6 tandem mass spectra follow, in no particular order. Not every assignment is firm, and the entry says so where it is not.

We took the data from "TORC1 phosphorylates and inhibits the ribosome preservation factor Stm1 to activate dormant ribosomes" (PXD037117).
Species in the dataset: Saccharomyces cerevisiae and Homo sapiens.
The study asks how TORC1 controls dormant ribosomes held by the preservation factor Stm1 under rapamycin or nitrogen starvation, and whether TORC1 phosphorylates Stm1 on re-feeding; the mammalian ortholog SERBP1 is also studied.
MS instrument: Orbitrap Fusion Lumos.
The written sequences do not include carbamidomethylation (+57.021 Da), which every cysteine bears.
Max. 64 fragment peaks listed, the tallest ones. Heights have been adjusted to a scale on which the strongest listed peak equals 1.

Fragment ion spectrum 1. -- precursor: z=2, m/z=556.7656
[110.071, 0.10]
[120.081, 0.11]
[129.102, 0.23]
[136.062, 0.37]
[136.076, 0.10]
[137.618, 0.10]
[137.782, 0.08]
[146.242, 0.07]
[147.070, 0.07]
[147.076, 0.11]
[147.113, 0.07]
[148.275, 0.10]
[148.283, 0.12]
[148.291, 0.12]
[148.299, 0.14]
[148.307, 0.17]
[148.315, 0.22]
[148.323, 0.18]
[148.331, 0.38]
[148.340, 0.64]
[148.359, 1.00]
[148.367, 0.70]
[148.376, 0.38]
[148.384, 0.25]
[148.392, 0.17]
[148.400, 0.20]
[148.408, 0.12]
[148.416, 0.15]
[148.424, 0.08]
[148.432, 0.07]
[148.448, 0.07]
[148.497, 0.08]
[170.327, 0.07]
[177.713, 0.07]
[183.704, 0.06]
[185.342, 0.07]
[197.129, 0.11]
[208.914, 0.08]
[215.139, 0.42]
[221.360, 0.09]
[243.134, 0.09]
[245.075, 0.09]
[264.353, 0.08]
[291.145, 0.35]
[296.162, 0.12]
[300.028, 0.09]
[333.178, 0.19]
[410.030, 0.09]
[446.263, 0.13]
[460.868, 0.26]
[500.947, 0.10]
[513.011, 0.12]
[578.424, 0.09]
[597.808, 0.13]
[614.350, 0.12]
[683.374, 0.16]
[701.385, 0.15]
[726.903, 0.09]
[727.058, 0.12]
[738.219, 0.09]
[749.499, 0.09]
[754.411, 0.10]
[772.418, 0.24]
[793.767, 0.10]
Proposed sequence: no reliable match

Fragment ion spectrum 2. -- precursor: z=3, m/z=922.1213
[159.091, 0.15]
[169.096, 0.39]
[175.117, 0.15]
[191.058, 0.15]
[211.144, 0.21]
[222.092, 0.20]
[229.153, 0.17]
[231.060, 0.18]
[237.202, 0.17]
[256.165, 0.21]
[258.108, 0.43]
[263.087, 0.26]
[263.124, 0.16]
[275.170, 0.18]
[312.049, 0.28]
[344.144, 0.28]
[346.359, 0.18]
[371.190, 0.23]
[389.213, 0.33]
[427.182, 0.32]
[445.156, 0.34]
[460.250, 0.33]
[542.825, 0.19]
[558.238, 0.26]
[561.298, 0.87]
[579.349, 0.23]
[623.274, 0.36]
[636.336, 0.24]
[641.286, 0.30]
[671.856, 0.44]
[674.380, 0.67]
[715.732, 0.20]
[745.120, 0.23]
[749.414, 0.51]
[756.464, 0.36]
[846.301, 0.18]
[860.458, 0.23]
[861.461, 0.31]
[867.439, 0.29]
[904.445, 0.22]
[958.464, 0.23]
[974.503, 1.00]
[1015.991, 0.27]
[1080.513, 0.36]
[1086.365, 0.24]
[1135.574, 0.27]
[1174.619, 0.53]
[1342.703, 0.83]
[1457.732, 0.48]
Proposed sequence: STS[+79.9663]ISPVILDDVDPASINWITANQK
Confidence: doubtful, 35%
Alternative assignments: S[+79.9663]TSISPVILDDVDPASINWITANQK, doubtful, 25%; ST[+79.9663]SISPVILDDVDPASINWITANQK, doubtful, 15%; STSIS[+79.9663]PVILDDVDPASINWITANQK, doubtful, 15%
Localization is not certain.
Peak annotations (top candidate):
* 275.170 = y2 +QK
* 389.213 = y3 +N
* 460.250 = y4 +A
* 561.298 = y5 +T
* 674.380 = y6 +I
* 860.458 = y7 +W
* 974.503 = y8 +N
* 1174.619 = y10 +SI
* 1342.703 = y12 +PA
* 671.856 = y12++
* 1457.732 = y13 +D
* 258.108 = b3-H3PO4
* 371.190 = b4-H3PO4
* 169.096 = int(PA)
* 231.060 = int(DD)
* 344.144 = int(LDD)
* 427.182 = int(DVDP)
* 445.156 = int(DDVD)
* 159.091 = Imm-W

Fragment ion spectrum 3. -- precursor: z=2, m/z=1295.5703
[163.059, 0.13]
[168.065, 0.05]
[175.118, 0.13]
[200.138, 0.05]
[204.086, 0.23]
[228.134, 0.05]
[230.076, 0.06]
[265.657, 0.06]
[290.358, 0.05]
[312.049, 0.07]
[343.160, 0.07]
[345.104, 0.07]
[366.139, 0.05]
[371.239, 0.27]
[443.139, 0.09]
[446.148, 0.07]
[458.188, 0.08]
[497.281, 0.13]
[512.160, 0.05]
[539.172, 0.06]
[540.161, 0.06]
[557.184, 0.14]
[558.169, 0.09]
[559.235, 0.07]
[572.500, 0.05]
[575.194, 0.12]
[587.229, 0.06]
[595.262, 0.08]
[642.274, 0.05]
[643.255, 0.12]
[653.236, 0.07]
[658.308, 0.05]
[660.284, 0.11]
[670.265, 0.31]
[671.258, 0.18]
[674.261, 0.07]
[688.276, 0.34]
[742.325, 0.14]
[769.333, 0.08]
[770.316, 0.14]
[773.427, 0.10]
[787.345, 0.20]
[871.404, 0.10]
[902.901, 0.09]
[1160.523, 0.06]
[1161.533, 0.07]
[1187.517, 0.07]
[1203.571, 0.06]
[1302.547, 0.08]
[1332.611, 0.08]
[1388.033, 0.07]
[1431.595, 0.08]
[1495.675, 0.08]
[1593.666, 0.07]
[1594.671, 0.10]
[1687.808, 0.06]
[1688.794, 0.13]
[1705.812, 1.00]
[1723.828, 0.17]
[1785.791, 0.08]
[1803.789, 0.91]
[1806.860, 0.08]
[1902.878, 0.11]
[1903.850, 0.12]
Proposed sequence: ETDDNIVPLYENSNDYIGS[+79.9663]PVR
Confidence: confident, 99%
Alternative assignments: none close
Chemical formula: C108H165N28O44P
Residues the ladder does not order: E1-N5, P8-L9, Y10-N12, S13-D15, Y16-I17, G18-S19, P20-V21
Peak annotations:
* 175.118 = y1 +R
* 371.239 = y3 +PV
* 595.262 = y5 +GS[+79.9663]
* 871.404 = y7 +YI
* 1187.517 = y10 +SND
* 1593.666 = y13 +YEN
* 1803.789 = y15 +PL
* 1902.878 = y16 +V
* 575.194 = b5
* 688.276 = b6 +I
* 787.345 = b7 +V
* 497.281 = y5-H3PO4
* 773.427 = y7-H3PO4
* 1203.571 = y11-H3PO4
* 642.274 = y11-H2O++
* 1332.611 = y12-H3PO4
* 1495.675 = y13-H3PO4
* 1705.812 = y15-H3PO4
* 1785.791 = y15-H2O
* 443.139 = b4-H2O
* 557.184 = b5-H2O
* 558.169 = b5-NH3
* 670.265 = b6-H2O
* 671.258 = b6-NH3
* 769.333 = b7-H2O
* 770.316 = b7-NH3
* 660.284 = a6
* 200.138 = int(NI-CO)
* 228.134 = int(NI)
* 230.076 = int(DN)
* 343.160 = int(DNI)
* 345.104 = int(DDN)
* 446.148 = int(TDDN)
* 458.188 = int(DDNI)
* 1594.671 = y13 M+1

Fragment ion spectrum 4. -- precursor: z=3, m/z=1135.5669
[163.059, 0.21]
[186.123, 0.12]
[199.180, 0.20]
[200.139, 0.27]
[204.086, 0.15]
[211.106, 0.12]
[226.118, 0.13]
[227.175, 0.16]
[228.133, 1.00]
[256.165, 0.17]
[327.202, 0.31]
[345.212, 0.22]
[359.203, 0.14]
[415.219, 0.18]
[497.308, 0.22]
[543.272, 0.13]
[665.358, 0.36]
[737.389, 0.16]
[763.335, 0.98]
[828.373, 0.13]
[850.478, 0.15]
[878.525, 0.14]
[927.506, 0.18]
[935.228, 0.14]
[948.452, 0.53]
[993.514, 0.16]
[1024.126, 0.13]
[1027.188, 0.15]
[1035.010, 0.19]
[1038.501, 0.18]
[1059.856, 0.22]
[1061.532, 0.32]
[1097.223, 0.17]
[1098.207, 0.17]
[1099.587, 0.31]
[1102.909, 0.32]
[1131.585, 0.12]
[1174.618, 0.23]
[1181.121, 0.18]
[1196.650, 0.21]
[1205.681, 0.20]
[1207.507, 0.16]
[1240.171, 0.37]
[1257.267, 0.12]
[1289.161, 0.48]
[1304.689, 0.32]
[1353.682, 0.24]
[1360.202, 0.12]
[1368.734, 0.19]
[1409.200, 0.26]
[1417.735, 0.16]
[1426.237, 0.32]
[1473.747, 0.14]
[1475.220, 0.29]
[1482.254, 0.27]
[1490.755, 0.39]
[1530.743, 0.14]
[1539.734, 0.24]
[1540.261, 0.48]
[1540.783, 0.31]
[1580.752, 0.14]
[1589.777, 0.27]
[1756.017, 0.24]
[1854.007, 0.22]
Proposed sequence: INVEDQESEYSEKPLGLGIELLGKPGPS[+79.9663]PTK
Confidence: confident, 99%
Alternative assignments: none close
Chemical formula: C147H239N36O54P
Residues the ladder does not order: I1-N2, D5-Q6, S8-E9, S11-K13, P14-L17, G18-E20, G23-K24, P25-S28, P29-K31
Peak annotations:
* 345.212 = y3 +PTK
* 763.335 = y7
* 948.452 = y9 +GK
* 1061.532 = y10 +L
* 1174.618 = y11 +L
* 737.389 = y14++ +GIE
* 1854.007 = y18
* 927.506 = y18++
* 1099.587 = y21++ +SEK
* 1181.121 = y22++ +Y
* 1289.161 = y24++ +SE
* 1353.682 = y25++ +E
* 1475.220 = y27++ +DQ
* 1539.734 = y28++ +E
* 1059.856 = y29+++ +V
* 228.133 = b2 +IN
* 327.202 = b3 +V
* 828.373 = b7
* 1207.507 = b10 +SEY
* 1530.743 = b28++
* 665.358 = y7-H3PO4
* 850.478 = y9-H3PO4
* 1205.681 = y12-H3PO4
* 1756.017 = y18-H3PO4
* 878.525 = y18-H3PO4++
* 1196.650 = y23-H3PO4++
* 1240.171 = y24-H3PO4++
* 1304.689 = y25-H3PO4++
* 1368.734 = y26-H3PO4++
* 1409.200 = y26-NH3++
* 1426.237 = y27-H3PO4++
* 1490.755 = y28-H3PO4++
* 211.106 = b2-NH3
* 200.139 = a2
* 1102.909 = parent-H3PO4+++
* 186.123 = int(GK)
* 199.180 = int(LL-CO)
* 227.175 = int(LL)

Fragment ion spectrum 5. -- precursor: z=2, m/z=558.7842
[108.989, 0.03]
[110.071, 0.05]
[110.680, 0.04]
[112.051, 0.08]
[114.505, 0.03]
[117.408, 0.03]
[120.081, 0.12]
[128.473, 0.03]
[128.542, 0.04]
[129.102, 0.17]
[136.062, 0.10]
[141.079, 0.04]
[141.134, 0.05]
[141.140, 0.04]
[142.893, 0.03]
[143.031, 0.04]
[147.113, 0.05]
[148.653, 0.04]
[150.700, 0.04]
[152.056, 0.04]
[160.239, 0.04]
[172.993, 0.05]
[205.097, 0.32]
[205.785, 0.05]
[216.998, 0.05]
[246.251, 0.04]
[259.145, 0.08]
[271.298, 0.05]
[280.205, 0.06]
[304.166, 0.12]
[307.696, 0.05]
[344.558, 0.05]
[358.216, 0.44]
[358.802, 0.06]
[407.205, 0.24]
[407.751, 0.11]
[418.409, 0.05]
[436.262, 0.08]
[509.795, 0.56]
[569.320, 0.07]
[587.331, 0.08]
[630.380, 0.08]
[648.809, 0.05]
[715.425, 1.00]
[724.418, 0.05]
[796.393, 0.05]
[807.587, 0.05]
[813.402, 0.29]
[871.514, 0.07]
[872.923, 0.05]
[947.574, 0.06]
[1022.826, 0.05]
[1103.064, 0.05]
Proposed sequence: FGVPVRS[+79.9663]FK
Confidence: confident, 99%
Alternative assignments: none close
Chemical formula: C50H78N13O14P
Residues the ladder does not order: F1-G2, P4-F8
Peak annotations:
* 147.113 = y1 +K
* 813.402 = y6
* 407.205 = y6++
* 205.097 = b2 +FG
* 304.166 = b3 +V
* 129.102 = y1-H2O
* 715.425 = y6-H3PO4
* 358.216 = y6-H3PO4++
* 407.751 = y7-H3PO4++
* 871.514 = y8-H3PO4
* 436.262 = y8-H3PO4++
* 509.795 = parent-H3PO4++
* 120.081 = Imm-F

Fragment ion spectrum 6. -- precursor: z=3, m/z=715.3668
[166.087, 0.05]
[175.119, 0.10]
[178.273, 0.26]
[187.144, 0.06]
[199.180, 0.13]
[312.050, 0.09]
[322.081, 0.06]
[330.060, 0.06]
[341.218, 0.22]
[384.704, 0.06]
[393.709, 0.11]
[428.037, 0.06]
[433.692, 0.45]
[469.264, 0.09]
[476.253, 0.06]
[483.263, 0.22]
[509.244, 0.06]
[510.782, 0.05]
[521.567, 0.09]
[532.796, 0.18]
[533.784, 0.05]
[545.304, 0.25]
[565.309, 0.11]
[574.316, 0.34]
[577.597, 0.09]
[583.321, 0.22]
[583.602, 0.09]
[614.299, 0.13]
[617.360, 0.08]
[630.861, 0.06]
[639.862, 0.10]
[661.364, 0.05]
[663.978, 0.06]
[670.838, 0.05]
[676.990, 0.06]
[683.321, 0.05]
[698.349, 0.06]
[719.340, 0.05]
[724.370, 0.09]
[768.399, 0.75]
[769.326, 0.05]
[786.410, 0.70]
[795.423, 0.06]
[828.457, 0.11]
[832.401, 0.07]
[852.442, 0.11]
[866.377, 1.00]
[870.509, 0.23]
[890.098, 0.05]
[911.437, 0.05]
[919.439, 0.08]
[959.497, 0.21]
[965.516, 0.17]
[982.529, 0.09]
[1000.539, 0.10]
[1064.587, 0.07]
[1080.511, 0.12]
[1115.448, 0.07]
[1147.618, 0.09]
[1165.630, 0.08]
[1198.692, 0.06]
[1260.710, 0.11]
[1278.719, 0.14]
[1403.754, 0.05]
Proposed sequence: GNKHTSVAGLVTIPGS[+79.9663]PTTAR
Confidence: confident, 98%
Alternative assignments: none close
Chemical formula: C88H151N28O32P
Residues the ladder does not order: G1-V7, A8-L10, G15-S16, P17-A20
Peak annotations:
* 175.119 = y1 +R
* 545.304 = y5
* 769.326 = y7 +GS[+79.9663]
* 866.377 = y8 +P
* 433.692 = y8++
* 1080.511 = y10 +TI
* 724.370 = b7
* 965.516 = b10 +AGL
* 483.263 = b10++
* 1064.587 = b11 +V
* 532.796 = b11++
* 1165.630 = b12 +T
* 583.321 = b12++
* 1278.719 = b13 +I
* 639.862 = b13++
* 768.399 = y8-H3PO4
* 384.704 = y8-H3PO4++
* 982.529 = y10-H3PO4
* 1147.618 = b12-H2O
* 574.316 = b12-H2O++
* 1260.710 = b13-H2O
* 630.861 = b13-H2O++
* 322.081 = int(PGS[+79.9663])
* 341.218 = int(VAGL)